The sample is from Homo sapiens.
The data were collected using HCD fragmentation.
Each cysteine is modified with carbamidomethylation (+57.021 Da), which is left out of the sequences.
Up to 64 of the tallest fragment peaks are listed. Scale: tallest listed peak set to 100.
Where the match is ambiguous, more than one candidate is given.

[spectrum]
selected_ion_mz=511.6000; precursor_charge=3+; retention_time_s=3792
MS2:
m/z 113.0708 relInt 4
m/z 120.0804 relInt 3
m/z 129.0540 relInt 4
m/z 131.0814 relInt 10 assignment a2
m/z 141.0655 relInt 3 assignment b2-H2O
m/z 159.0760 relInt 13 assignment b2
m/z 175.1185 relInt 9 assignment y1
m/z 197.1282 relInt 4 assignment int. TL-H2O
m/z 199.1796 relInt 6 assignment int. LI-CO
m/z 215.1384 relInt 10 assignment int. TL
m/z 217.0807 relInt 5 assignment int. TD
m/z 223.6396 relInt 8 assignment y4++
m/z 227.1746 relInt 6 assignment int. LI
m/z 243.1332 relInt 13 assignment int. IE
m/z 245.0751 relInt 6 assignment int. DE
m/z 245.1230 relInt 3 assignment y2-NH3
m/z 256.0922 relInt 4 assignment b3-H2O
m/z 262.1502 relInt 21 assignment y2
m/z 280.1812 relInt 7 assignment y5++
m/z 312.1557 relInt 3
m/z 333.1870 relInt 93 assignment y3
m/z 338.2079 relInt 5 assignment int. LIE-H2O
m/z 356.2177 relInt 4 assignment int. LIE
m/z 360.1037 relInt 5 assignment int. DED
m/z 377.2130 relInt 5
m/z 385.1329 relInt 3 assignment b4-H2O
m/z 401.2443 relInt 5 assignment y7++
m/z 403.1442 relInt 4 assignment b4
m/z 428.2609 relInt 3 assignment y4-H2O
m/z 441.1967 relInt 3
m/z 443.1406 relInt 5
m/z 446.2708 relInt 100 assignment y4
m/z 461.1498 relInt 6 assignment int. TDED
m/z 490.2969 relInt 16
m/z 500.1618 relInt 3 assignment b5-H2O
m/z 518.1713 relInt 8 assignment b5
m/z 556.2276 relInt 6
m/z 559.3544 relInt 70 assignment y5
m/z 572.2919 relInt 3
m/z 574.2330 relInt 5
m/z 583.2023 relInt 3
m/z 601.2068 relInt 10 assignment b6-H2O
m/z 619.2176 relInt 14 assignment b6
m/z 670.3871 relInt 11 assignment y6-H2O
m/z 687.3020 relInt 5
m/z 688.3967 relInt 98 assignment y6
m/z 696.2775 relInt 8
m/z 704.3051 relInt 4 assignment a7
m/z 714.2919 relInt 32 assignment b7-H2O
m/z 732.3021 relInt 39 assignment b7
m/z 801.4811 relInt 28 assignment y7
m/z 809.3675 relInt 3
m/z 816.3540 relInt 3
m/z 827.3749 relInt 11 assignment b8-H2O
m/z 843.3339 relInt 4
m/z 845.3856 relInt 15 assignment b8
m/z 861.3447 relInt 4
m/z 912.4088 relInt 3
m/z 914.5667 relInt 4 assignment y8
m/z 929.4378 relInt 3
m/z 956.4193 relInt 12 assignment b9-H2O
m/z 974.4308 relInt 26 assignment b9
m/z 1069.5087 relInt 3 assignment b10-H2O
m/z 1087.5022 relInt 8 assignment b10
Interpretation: GTDEDTLIEILASR
Estimated confidence: good, 90%
Modified residues: none | Molecular formula: C64H109N17O26 | Monoisotopic mass: 1531.7730 Da | Precursor error: +3.4 ppm | Protein: Annexin A1 (ANXA1, P04083) | Protein positions: 131-144 | Residues whose order the peaks leave open: G1-T2, D3-E4